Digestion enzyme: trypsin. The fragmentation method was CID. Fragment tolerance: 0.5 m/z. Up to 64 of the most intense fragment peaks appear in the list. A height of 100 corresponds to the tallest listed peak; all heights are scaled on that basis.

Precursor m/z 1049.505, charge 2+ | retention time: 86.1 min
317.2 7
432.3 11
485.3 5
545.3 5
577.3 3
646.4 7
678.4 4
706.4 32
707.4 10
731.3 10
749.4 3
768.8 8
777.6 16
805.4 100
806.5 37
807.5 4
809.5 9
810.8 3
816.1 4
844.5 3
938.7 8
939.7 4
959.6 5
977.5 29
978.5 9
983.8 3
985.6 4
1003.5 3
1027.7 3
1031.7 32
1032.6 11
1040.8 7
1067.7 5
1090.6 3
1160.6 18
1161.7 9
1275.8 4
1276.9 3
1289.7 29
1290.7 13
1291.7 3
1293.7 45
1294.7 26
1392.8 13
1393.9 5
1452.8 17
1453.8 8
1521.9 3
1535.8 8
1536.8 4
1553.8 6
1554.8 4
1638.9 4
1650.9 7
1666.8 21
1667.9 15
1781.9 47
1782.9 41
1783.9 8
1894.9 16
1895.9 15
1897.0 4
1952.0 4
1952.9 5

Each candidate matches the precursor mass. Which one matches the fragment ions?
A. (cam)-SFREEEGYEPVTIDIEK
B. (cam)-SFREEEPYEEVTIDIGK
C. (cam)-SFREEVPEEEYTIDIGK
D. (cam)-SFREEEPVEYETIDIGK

(cam)-SFREEVPEEEYTIDIGK, choice C. b and y ions matched: 7 for A, 18 for B, 25 for C and 21 for D.

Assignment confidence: 0.85
Annotated peaks: y3 317.2 | y4 432.3 | y5 545.3 | b4 577.3 | y6 646.4 | a5 678.4 | b5 706.4 | b5 iso1 707.4 | b12++ or a6 777.6 | b6 805.4 | b6 iso1 806.5 | y7 809.5 | y8 938.7 | y8 iso1 939.7 | y16++ 977.5 | a8 1003.5 | b8 1031.7 | b8 iso1 1032.6 | precursor-H2O++ 1040.8 | y9 1067.7 | b9 1160.6 | b9 iso1 1161.7 | y11-H2O 1275.8 | y11-H2O iso1 1276.9 | b10 1289.7 | b10 iso1 1290.7 | y11 1293.7 | y11 iso1 1294.7 | y12 1392.8 | y12 iso1 1393.9 | b11 1452.8 | b11 iso1 1453.8 | y13 1521.9 | b12-H2O 1535.8 | b12 1553.8 | b12 iso1 1554.8 | a13 1638.9 | y14 1650.9 | b13 1666.8 | b13 iso1 1667.9 | b14 1781.9 | b14 iso1 1782.9 | b15 1894.9 | b15 iso1 1895.9 | b16 1952.0 | b16 iso1 1952.9